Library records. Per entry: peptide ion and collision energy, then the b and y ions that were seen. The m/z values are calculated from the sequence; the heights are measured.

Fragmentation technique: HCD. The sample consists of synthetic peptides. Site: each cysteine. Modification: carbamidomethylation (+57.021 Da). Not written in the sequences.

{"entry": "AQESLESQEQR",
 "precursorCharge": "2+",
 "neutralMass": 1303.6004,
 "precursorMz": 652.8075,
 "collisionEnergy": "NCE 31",
 "mzs": [175.119, 200.103, 303.178, 329.146, 416.178, 432.220, 529.262, 553.260, 560.279, 647.311, 658.304, 776.353, 889.437, 976.469, 1105.512],
 "intensities": [13.78, 95.95, 13.82, 24.98, 10.00, 12.93, 3.85, 3.83, 12.05, 66.21, 4.68, 78.12, 45.65, 75.00, 100.00],
 "assignment": ["y1", "b2", "y2", "b3", "b4", "y3", "b5", "y9²⁺", "y4", "y5", "b6", "y6", "y7", "y8", "y9"]}

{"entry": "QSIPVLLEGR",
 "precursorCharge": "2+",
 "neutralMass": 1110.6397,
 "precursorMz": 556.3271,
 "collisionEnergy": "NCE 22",
 "mzs": [175.119, 216.098, 232.140, 329.182, 361.183, 392.240, 448.782, 474.267, 525.303, 587.351, 638.387, 686.420, 783.472, 896.556, 983.588],
 "intensities": [1.08, 13.92, 5.52, 29.22, 10.63, 58.11, 8.22, 12.95, 0.67, 16.24, 0.48, 3.26, 100.00, 7.14, 1.97],
 "assignment": ["y1", "b2", "y2", "b3", "y3", "y7²⁺", "y8²⁺", "y4", "b5", "y5", "b6", "y6", "y7", "y8", "y9"]}

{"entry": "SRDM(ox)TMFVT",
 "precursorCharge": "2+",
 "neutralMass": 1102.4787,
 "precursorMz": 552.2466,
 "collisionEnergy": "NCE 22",
 "mzs": [120.066, 219.134, 244.140, 366.202, 369.649, 443.183, 492.717, 506.203, 607.250, 738.291, 885.359, 984.428],
 "intensities": [24.91, 17.91, 1.08, 4.11, 8.81, 62.55, 48.34, 0.83, 1.63, 32.81, 100.00, 36.16],
 "assignment": ["y1", "y2", "b2", "y3", "b6²⁺", "b7²⁺", "b8²⁺", "b4", "b5", "b6", "b7", "b8"]}

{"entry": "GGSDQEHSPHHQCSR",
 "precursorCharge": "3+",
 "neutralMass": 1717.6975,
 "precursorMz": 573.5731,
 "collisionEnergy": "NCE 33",
 "mzs": [115.050, 344.153, 461.209, 504.725, 550.240, 573.255, 687.299, 701.805, 759.319, 921.411],
 "intensities": [25.76, 100.00, 53.22, 81.49, 59.13, 42.16, 76.22, 39.77, 43.46, 66.80],
 "assignment": ["b2", "y5²⁺", "y7²⁺", "y8²⁺", "y4", "y9²⁺", "y5", "y11²⁺", "y12²⁺", "y7"]}

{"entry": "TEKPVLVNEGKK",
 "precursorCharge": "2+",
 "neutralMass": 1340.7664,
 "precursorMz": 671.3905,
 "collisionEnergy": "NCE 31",
 "mzs": [147.113, 231.098, 332.229, 359.193, 456.245, 461.272, 492.298, 555.314, 556.345, 575.315, 620.867, 668.398, 674.383, 767.466, 787.467, 886.536, 983.588, 1010.552, 1067.573, 1111.683, 1195.668],
 "intensities": [4.37, 10.44, 3.39, 5.00, 1.63, 2.03, 7.85, 2.54, 32.37, 6.82, 1.71, 1.63, 6.80, 1.78, 8.63, 6.05, 100.00, 1.78, 1.17, 5.14, 1.48],
 "assignment": ["y1", "b2", "y3", "b3", "b4", "y4", "y9²⁺", "b5", "y10²⁺", "y5", "y11²⁺", "b6", "y6", "b7", "y7", "y8", "y9", "b9", "b10", "y10", "b11"]}

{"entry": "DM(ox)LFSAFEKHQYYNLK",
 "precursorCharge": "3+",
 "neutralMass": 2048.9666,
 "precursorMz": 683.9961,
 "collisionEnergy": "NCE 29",
 "mzs": [147.113, 260.197, 263.070, 374.240, 376.154, 483.246, 523.222, 537.303, 547.293, 611.814, 685.349, 700.366, 720.867, 764.383, 828.425, 837.917, 894.459, 895.896, 965.484, 1093.579, 1222.621, 1369.690],
 "intensities": [10.40, 7.71, 100.00, 6.62, 34.86, 9.92, 2.60, 6.68, 6.69, 4.02, 16.17, 9.65, 17.63, 74.71, 11.16, 87.40, 73.00, 1.18, 14.11, 3.81, 3.31, 1.20],
 "assignment": ["y1", "y2", "b2", "y3", "b3", "y7²⁺", "b4", "y4", "y8²⁺", "y9²⁺", "y10²⁺", "y5", "y11²⁺", "y12²⁺", "y6", "y13²⁺", "y14²⁺", "b14²⁺", "y7", "y8", "y9", "y10"]}

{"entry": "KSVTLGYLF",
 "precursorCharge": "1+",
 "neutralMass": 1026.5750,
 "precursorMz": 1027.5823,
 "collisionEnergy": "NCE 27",
 "mzs": [416.250, 529.334, 586.356, 749.419, 862.503],
 "intensities": [16.13, 36.77, 17.03, 74.32, 100.00],
 "assignment": ["b4", "b5", "b6", "b7", "b8"]}

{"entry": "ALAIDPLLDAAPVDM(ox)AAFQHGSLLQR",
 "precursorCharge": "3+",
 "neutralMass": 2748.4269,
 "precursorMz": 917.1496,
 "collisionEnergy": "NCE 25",
 "mzs": [175.119, 185.128, 256.166, 303.178, 369.250, 405.733, 416.262, 484.277, 529.346, 543.296, 578.815, 581.329, 614.333, 616.378, 673.399, 687.851, 694.413, 745.364, 794.899, 807.497, 810.458, 843.425, 878.944, 914.462, 922.524, 938.517, 971.976, 993.562, 1028.518, 1064.599, 1085.060, 1085.585, 1133.586, 1156.622, 1191.099, 1283.160, 1374.695, 1685.843],
 "intensities": [4.10, 32.64, 6.40, 1.96, 15.94, 1.21, 1.73, 55.22, 0.85, 1.17, 0.59, 12.71, 0.82, 0.89, 6.65, 4.45, 11.72, 2.02, 0.58, 11.80, 5.66, 46.00, 21.67, 22.19, 4.10, 2.79, 42.77, 4.07, 22.29, 3.66, 8.10, 11.02, 100.00, 2.18, 28.20, 3.23, 2.73, 3.85],
 "assignment": ["y1", "b2", "b3", "y2", "b4", "y7²⁺", "y3", "b5", "y4", "y9²⁺", "y10²⁺", "b6", "y11²⁺", "y5", "y6", "y12²⁺", "b7", "y13²⁺", "y14²⁺", "b8", "y7", "y15²⁺", "y16²⁺", "y17²⁺", "b9", "y8", "y18²⁺", "b10", "y19²⁺", "b11", "y20²⁺", "y9", "y21²⁺", "y10", "y22²⁺", "y24²⁺", "y12", "y15"]}

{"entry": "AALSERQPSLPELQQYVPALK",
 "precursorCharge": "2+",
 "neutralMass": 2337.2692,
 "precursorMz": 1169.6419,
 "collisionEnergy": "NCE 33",
 "mzs": [147.113, 260.197, 331.234, 428.287, 527.355, 628.341, 640.336, 690.419, 696.878, 756.400, 760.907, 818.477, 824.936, 853.453, 940.485, 946.536, 1053.569, 1279.664, 1285.715, 1392.748, 1520.807, 1910.997],
 "intensities": [3.95, 19.25, 4.76, 100.00, 9.79, 6.22, 4.68, 3.98, 2.62, 13.31, 4.47, 3.04, 4.16, 1.91, 5.49, 2.14, 32.86, 6.73, 1.97, 5.32, 5.23, 2.73],
 "assignment": ["y1", "y2", "y3", "y4", "y5", "b6", "b12²⁺", "y6", "b13²⁺", "b7", "b14²⁺", "y7", "b15²⁺", "b8", "b9", "y8", "b10", "b12", "y11", "b13", "b14", "b17"]}

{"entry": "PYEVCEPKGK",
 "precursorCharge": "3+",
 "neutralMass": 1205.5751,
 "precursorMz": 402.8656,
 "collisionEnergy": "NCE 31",
 "mzs": [147.113, 204.134, 215.145, 261.123, 332.229, 359.681, 390.166, 409.215, 429.282, 473.737, 489.234, 555.268, 558.325, 649.265, 718.355, 778.308, 817.424, 946.466],
 "intensities": [7.22, 27.93, 28.05, 22.29, 15.25, 15.43, 38.62, 15.72, 100.00, 9.86, 22.14, 17.18, 21.61, 4.67, 53.47, 1.80, 43.02, 13.84],
 "assignment": ["y1", "y2", "y4²⁺", "b2", "y3", "y6²⁺", "b3", "y7²⁺", "y4", "y8²⁺", "b4", "y9²⁺", "y5", "b5", "y6", "b6", "y7", "y8"]}

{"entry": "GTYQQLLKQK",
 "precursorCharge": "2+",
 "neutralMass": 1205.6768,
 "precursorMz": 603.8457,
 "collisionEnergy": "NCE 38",
 "mzs": [147.113, 159.076, 275.171, 315.221, 322.140, 403.266, 443.279, 450.198, 516.350, 524.811, 578.257, 629.434, 691.341, 757.493, 804.425, 885.552, 1048.615, 1060.579],
 "intensities": [37.52, 24.45, 59.77, 1.16, 9.05, 100.00, 4.84, 12.87, 66.70, 19.10, 9.33, 56.45, 9.74, 48.17, 3.58, 30.27, 18.38, 4.77],
 "assignment": ["y1", "b2", "y2", "y5²⁺", "b3", "y3", "y7²⁺", "b4", "y4", "y8²⁺", "b5", "y5", "b6", "y6", "b7", "y7", "y8", "b9"]}

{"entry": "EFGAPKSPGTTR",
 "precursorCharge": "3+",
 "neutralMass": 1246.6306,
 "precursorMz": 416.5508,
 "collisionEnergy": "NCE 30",
 "mzs": [175.119, 266.148, 276.167, 277.118, 309.664, 334.140, 373.711, 377.214, 422.238, 434.236, 457.756, 486.267, 531.289, 559.801, 618.321, 746.416, 843.468],
 "intensities": [9.36, 25.61, 6.57, 2.03, 1.24, 0.92, 11.77, 11.28, 88.13, 36.65, 6.19, 37.70, 88.92, 5.67, 100.00, 18.44, 8.14],
 "assignment": ["y1", "y5²⁺", "y2", "b2", "y6²⁺", "b3", "y7²⁺", "y3", "y8²⁺", "y4", "y9²⁺", "y10²⁺", "y5", "y11²⁺", "y6", "y7", "y8"]}

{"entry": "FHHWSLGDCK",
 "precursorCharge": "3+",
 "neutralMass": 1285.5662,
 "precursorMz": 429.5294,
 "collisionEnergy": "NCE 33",
 "mzs": [147.113, 240.100, 285.135, 296.642, 304.640, 307.143, 348.156, 422.194, 479.192, 501.727, 570.256, 592.276, 608.273, 679.308, 695.305, 865.387, 865.410],
 "intensities": [54.93, 4.83, 32.62, 3.82, 11.72, 100.00, 21.78, 50.39, 74.61, 8.58, 7.81, 32.93, 6.63, 20.54, 10.41, 11.19, 11.19],
 "assignment": ["y1", "y4²⁺", "b2", "y5²⁺", "b4²⁺", "y2", "b5²⁺", "b3", "y4", "y8²⁺", "y9²⁺", "y5", "b4", "y6", "b5", "y7", "b7"]}

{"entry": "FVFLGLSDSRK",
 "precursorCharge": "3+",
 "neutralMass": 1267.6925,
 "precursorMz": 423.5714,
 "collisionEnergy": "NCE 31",
 "mzs": [147.113, 195.627, 247.144, 296.656, 303.214, 353.198, 381.709, 390.246, 394.213, 438.251, 505.273, 511.785, 561.319, 564.318, 592.305, 705.389, 762.410, 875.495],
 "intensities": [5.89, 1.48, 31.47, 7.11, 0.89, 5.21, 31.42, 28.39, 2.39, 32.25, 11.20, 30.03, 7.14, 2.21, 46.95, 10.89, 100.00, 18.01],
 "assignment": ["y1", "y3²⁺", "b2", "y5²⁺", "y2", "y6²⁺", "y7²⁺", "y3", "b3", "y8²⁺", "y4", "y9²⁺", "y10²⁺", "b5", "y5", "y6", "y7", "y8"]}